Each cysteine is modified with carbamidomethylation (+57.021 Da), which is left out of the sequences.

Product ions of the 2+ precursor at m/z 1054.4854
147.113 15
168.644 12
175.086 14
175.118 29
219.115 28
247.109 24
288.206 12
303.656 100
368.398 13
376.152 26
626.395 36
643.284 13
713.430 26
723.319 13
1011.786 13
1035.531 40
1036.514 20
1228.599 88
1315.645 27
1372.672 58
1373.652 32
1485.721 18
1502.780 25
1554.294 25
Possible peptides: no peptide assigned
Precursor neutral mass: 2106.956 Da

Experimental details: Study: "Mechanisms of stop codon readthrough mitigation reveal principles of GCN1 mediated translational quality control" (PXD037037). Species listed for the study: Caenorhabditis elegans and Homo sapiens. The sample was digested using trypsin. MS instrument: Q Exactive HF | fragmentation: HCD.